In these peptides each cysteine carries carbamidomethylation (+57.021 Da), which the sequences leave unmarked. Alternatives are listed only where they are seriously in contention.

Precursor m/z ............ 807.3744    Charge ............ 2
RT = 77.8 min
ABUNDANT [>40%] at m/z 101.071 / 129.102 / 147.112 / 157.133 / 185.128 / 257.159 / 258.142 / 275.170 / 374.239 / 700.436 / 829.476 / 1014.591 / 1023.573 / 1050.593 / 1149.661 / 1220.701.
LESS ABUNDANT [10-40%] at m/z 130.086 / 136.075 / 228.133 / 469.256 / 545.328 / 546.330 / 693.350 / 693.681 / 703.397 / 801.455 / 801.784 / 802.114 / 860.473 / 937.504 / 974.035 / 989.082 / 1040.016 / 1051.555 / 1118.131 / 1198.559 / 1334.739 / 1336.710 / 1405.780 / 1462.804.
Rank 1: ASQEFDMCSIINAK
Confidence: possible, 60%
Close rivals: n/a
Measured neutral mass: 1612.734 Da
Peak identities: y1-H2O = 129.102; y1 = 147.112; immonium Q = 101.071; y1-NH3 = 130.086; y10 = 1198.559
Probably mixed in: AIEEPLRQIVANAGKEGAVVVQK (3+), giving b2 = 185.128; y2 = 275.170; y3 = 374.239; y7 = 700.436; y8 = 829.476; b8 = 937.504; y10 = 1014.591; b9 = 1050.593; b10 = 1149.661; b11 = 1220.701; b12 = 1334.739; b13 = 1405.780; b14 = 1462.804

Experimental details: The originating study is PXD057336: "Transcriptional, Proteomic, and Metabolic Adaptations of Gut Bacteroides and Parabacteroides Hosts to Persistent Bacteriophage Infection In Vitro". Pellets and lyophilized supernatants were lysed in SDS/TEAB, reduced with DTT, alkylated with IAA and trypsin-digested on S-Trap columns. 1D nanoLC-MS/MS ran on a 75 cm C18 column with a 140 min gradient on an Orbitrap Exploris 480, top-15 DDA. Digestion: trypsin. MS instrument: Orbitrap Exploris 480 | fragmentation: HCD.